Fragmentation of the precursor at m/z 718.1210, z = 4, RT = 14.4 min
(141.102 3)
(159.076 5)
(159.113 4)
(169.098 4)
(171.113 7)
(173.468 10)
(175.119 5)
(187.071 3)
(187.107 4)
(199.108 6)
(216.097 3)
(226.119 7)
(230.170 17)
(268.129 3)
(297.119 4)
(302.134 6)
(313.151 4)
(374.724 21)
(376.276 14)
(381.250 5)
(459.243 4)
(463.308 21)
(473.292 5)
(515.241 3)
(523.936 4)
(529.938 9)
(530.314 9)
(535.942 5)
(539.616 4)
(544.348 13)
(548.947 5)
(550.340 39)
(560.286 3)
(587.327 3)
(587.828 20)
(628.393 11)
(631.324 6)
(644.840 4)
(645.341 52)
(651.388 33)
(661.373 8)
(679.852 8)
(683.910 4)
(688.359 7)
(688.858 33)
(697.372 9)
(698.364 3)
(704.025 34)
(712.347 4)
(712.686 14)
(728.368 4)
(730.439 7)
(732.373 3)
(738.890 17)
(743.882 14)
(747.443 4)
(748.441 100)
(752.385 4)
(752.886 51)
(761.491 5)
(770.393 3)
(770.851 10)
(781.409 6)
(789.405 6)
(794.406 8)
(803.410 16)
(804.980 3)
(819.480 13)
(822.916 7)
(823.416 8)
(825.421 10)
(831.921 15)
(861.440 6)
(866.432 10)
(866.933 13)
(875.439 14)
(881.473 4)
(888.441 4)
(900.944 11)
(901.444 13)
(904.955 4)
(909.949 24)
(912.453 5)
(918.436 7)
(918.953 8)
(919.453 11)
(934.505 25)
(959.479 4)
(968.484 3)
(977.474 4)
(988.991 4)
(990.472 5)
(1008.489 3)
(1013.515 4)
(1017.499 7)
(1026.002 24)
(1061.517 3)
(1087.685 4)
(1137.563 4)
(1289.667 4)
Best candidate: [+229.1629]-K[+229.1629]SSPSNDDSQTGSSVDAPTSSK[+229.1629]
P(correct): 99%
Alternative assignments: n/a
Modifications: a TMT 6/10/11-plex tag on the N-terminus, a TMT 6/10/11-plex tag on K1 and a TMT 6/10/11-plex tag on K22
Formula: C109[13C]12H200N29[15N]3O47
Theoretical neutral mass: 2868.4557 Da
Error: -0.3 ppm
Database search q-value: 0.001
Species: Chaetomium thermophilum
Order taken from the database: K1-S3, P4-S5
Marked peaks: 376.276 is y1, 463.308 is y2, 550.340 is y3, 651.388 is y4, 748.441 is y5, 374.724 is y5(2+), 819.480 is y6, 934.505 is y7, 761.491 is b3, 381.250 is b3(2+), 473.292 is b5(2+), 530.314 is b6(2+), 587.828 is b7(2+), 1289.667 is b8, 645.341 is b8(2+), 688.858 is b9(2+), 752.886 is b10(2+), 803.410 is b11(2+), 831.921 is b12(2+), 875.439 is b13(2+), 918.953 is b14(2+), 968.484 is b15(2+), 1026.002 is b16(2+), 1061.517 is b17(2+), 459.243 is y7-NH3(2+), 679.852 is b9-H2O(2+), 743.882 is b10-H2O(2+), 794.406 is b11-H2O(2+), 822.916 is b12-H2O(2+), 823.416 is b12-NH3(2+), 866.432 is b13-H2O(2+), 909.949 is b14-H2O(2+), 959.479 is b15-H2O(2+), 141.102 is int AP-CO, 159.076 is int TG, 159.113 is int SV-CO, 169.098 is int AP, 171.113 is int PT-CO, 187.071 is int DA, 187.107 is int SV, 199.108 is int PT, 216.097 is int SQ, 302.134 is int SVD, 230.170 is intact tag, 866.933 is b13-H2O(2+)+i, 919.453 is b14(2+)+i

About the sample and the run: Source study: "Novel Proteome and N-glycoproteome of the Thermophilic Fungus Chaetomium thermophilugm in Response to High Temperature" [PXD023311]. Organism(s): Thermochaetoides thermophila. The proteins had been digested by trypsin. Instrument = Q Exactive Plus; fragmentation = HCD.